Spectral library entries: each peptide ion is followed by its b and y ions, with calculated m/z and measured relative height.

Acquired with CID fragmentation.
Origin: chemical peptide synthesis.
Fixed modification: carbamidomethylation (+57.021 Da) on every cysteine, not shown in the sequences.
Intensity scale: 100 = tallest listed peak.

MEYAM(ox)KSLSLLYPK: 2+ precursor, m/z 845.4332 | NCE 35
244.166	14	y_2
261.090	5	b_2
407.229	30	y_3
417.260	1	y_7 2+
424.154	9	b_3
429.180	2	b_7 2+
460.776	1	y_8 2+
485.722	1	b_8 2+
495.191	8	b_4
520.313	11	y_4
524.824	1	y_9 2+
529.238	3	b_9 2+
585.780	3	b_10 2+
598.341	5	y_10 2+
633.397	15	y_5
642.226	17	b_5
715.392	100	y_12 2+
720.429	16	y_6
723.854	4	b_12 2+
770.321	21	b_6
772.380	6	b_13 2+
779.913	6	y_13 2+
833.513	15	y_7
857.353	4	b_7
920.545	55	y_8
970.437	7	b_8
1048.640	29	y_9
1057.469	6	b_9
1170.553	10	b_10
1195.676	10	y_10
1266.713	10	y_11
1283.637	26	b_11
1429.776	8	y_12
1446.701	57	b_12
1543.754	2	b_13

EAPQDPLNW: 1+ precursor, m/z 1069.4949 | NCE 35
319.140	2	y_2
529.277	29	y_4
644.304	10	y_5
751.362	8	b_7
865.405	20	b_8
869.415	100	y_7
940.452	2	y_8

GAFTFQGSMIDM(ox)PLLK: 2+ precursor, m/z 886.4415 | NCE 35
260.197	2	y_2
276.134	3	b_3
373.281	1	y_3
377.182	9	b_4
470.334	55	y_4
488.764	3	y_8 2+
524.250	12	b_5
560.791	1	y_10 2+
617.369	44	y_5
624.820	5	y_11 2+
652.309	14	b_6
698.354	13	y_12 2+
709.330	7	b_7
732.396	68	y_6
748.878	9	y_13 2+
796.362	8	b_8
822.412	15	y_14 2+
845.480	66	y_7
857.931	2	y_15 2+
927.403	12	b_9
976.521	37	y_8
1040.487	22	b_10
1063.553	32	y_9
1120.574	100	y_10
1155.514	18	b_11
1248.633	38	y_11
1302.549	27	b_12
1395.701	16	y_12
1496.749	4	y_13
1512.686	6	b_14
1625.770	14	b_15

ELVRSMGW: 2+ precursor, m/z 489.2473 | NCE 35
205.097	43	y_1
243.134	13	b_2
262.119	100	y_2
318.650	2	y_5 2+
342.202	13	b_3
358.692	3	b_6 2+
368.184	7	y_6 2+
387.202	6	b_7 2+
393.159	8	y_3
424.726	5	y_7 2+
480.191	90	y_4
498.303	3	b_4
585.336	3	b_5
636.292	23	y_5
716.376	8	b_6
735.361	10	y_6
773.397	13	b_7
848.445	2	y_7